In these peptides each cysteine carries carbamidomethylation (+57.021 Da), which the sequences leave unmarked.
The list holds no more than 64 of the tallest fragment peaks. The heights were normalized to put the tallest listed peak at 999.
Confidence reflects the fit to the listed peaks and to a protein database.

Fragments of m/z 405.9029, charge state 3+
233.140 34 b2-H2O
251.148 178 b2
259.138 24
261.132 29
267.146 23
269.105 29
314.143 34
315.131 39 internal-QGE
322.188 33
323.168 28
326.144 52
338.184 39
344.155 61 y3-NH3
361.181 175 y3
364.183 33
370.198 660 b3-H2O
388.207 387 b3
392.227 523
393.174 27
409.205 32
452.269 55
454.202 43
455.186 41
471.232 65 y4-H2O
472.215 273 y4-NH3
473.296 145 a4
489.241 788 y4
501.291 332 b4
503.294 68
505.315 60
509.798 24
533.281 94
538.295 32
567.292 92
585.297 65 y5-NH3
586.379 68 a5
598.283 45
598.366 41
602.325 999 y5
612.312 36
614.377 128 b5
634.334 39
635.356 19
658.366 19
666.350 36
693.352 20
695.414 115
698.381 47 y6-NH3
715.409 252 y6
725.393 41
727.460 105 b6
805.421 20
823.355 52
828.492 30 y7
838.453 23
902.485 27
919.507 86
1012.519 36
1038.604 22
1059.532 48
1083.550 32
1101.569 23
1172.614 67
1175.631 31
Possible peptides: {"HLHLIIQGER": "99%"}
Modifications: none | Elemental formula: C54H90N18O14 | Theoretical neutral mass: 1214.6884 Da | Precursor mass error: -1.2 ppm | Share of listed intensity explained: 68% | Bonds covered: 6 of 9 | Protein match: Cap-specific mRNA (nucleoside-2'-O-)-methyltransferase 2 (Cmtr2, Q8BWQ4) | Species: Mus musculus | Stretches of unproven order: H1-L2, G8-R10

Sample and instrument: The material is from Mus musculus. Conditions of this sample: treatment: proximity-dependent biotinylation of Lima1 interactors; extract: anti-biotin antibody enrichment of biotinylated peptides. Cleaved with trypsin. Measurements were performed with timsTOF Pro as the instrument. Fragment peaks have been charge-reduced to 1+ wherever their charge could be determined.